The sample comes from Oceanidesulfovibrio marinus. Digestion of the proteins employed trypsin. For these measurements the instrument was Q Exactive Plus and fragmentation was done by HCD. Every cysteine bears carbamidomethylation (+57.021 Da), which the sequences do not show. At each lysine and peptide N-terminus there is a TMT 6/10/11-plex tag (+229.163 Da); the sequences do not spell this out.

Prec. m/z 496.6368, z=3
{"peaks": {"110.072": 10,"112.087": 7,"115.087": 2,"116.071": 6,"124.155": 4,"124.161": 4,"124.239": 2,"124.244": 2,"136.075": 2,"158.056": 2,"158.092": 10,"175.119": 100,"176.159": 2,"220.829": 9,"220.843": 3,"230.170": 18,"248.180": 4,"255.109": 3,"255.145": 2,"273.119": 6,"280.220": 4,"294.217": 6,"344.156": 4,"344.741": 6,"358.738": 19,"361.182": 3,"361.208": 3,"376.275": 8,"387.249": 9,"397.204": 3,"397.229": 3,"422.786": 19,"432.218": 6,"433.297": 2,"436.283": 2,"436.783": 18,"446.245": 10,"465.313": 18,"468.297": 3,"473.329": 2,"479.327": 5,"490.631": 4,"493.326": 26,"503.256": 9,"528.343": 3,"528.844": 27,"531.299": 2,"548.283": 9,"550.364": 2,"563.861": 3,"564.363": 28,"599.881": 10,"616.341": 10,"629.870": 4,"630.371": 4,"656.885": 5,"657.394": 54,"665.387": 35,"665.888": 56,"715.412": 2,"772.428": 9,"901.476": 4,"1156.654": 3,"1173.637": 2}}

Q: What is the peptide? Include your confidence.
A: KEGVLAAADR
Match confidence: 99%

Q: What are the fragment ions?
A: [(112.087, "immonium R-NH3"), (158.092, "y1-NH3+"), (175.119, "y1+"), (230.170, "tag ion"), (273.119, "y2-NH3+"), (294.217, "b1++"), (344.156, "y3-NH3+"), (358.738, "b2++"), (361.182, "y3+"), (387.249, "b3++"), (432.218, "y4+"), (436.783, "b4++"), (490.631, "prec-H2O+++"), (493.326, "b5++"), (503.256, "y5+"), (528.844, "b6++"), (564.363, "b7++"), (599.881, "b8++"), (616.341, "y6+"), (657.394, "b9++"), (715.412, "y7+"), (772.428, "y8+"), (901.476, "y9+")]